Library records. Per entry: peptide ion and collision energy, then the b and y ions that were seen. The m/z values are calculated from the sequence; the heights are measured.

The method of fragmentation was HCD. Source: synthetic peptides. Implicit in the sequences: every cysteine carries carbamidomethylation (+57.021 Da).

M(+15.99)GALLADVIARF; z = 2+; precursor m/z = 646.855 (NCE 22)
166.086;44[y1] 205.064;600[b2] 276.101;1000[b3] 322.187;219[y2] 389.185;700[b4] 393.224;324[y3] 502.269;624[b5] 506.309;277[y4] 509.308;69[y9^2] 564.316;181[b11^2]
573.307;213[b6] 605.377;153[y5] 688.333;57[b7] 720.404;327[y6] 787.402;85[b8] 791.441;772[y7] 900.486;46[b9] 904.525;417[y8] 971.523;19[b10] 1017.609;225[y9]
1088.646;22[y10]

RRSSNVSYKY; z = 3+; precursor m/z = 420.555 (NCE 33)
157.108;12[b2^2] 182.081;446[y1] 200.624;14[b3^2] 244.140;9[b4^2] 301.162;184[b5^2] 310.176;101[y2] 313.210;17[b2] 350.696;183[b6^2] 394.212;1000[b7^2] 475.744;374[b8^2]
539.791;715[b9^2] 560.271;22[y4] 601.316;23[b5] 700.385;40[b6] 787.417;65[b7] 950.480;24[b8]

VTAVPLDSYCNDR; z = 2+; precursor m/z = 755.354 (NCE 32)
175.119;170[y1] 201.123;328[b2] 272.160;195[b3] 371.229;76[b4] 570.243;185[y9^2] 814.315;198[y6] 929.342;140[y7] 1042.426;65[y8] 1139.479;1000[y9] 1309.584;30[y11]

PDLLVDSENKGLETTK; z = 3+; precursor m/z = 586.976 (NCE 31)
147.113;199[y1] 213.087;1000[b2] 248.160;144[y2] 326.171;745[b3] 349.208;164[y3] 388.729;50[y7^2] 439.255;276[b4] 445.751;159[y8^2] 478.251;88[y4] 538.324;140[b5]
553.788;536[y10^2] 556.285;20[b10^2] 584.796;26[b11^2] 591.335;68[y5] 611.302;432[y11^2] 641.338;15[b12^2] 648.356;465[y6] 653.350;128[b6] 660.836;979[y12^2] 705.859;19[b13^2]
717.378;876[y13^2] 740.383;24[b7] 756.383;46[b14^2] 773.920;806[y14^2] 776.451;78[y7] 831.433;818[y15^2] 869.425;22[b8] 890.494;109[y8] 983.468;18[b9] 1019.537;36[y9]
1106.569;72[y10] 1221.596;144[y11] 1320.664;90[y12]